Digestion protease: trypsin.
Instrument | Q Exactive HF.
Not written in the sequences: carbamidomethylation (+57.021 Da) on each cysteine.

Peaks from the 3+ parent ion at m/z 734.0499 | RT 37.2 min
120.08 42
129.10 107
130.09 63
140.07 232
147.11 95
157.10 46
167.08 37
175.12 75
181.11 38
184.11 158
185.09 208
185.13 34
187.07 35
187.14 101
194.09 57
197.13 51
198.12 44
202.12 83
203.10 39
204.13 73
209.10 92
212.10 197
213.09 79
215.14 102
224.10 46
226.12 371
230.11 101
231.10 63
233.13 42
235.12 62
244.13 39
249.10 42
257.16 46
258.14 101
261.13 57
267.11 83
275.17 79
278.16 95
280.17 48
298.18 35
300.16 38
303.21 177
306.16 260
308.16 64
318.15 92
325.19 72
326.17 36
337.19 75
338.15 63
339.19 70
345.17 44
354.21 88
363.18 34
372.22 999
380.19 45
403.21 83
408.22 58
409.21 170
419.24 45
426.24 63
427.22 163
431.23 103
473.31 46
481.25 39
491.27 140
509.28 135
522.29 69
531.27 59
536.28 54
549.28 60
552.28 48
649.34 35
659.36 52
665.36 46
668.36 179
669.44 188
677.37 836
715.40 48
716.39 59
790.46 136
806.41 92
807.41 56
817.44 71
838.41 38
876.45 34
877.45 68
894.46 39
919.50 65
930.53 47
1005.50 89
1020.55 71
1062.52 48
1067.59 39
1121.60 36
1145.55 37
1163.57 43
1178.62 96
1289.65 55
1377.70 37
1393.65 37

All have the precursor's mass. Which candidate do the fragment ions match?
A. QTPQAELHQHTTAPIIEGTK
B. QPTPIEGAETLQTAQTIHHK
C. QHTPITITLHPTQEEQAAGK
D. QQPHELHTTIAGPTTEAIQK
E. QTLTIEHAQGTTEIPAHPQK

QTLTIEHAQGTTEIPAHPQK (E).

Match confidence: 99%
Fragment ions: y1-H2O at 129.10 | y1-NH3 at 130.09 | y1 at 147.11 | int HA-CO at 181.11 | int TT-H2O at 185.09 | int TL-CO at 187.14 | int TL-H2O at 197.13 | int PQ-CO at 198.12 | a2 at 202.12 | int TT at 203.10 | int HA at 209.10 | b2-H2O at 212.10 | b2-NH3 at 213.09 | int TL at 215.14 | int PQ at 226.12 | b2 at 230.11 | int TE at 231.10 | int HP at 235.12 | int EH-H2O at 249.10 | y2-H2O at 257.16 | y2-NH3 at 258.14 | int EH at 267.11 | y2 at 275.17 | int PAH at 306.16 | b3-H2O at 325.19 | b3-NH3 at 326.17 | int EHA at 338.15 | y6²⁺ at 339.19 | y3-H2O at 354.21 | int HPQ at 363.18 | y3 at 372.22 | int IEH at 380.19 | b7-H2O²⁺ at 403.21 | int IPAH at 419.24 | b4-H2O at 426.24 | b4-NH3 at 427.22 | y4-H2O at 491.27 | y4 at 509.28 | b10-H2O²⁺ at 531.27 | b6-H2O at 668.36 | y6 at 677.37 | y7 at 790.46 | b7-NH3 at 806.41 | b8-H2O at 876.45 | b8-NH3 at 877.45 | b8 at 894.46 | y8 at 919.50 | b9-NH3 at 1005.50 | y9 at 1020.55 | b10-NH3 at 1062.52 | y10 at 1121.60 | b11-NH3 at 1163.57 | y11 at 1178.62 | y12-NH3 at 1289.65 | y13 at 1377.70 | b13-NH3 at 1393.65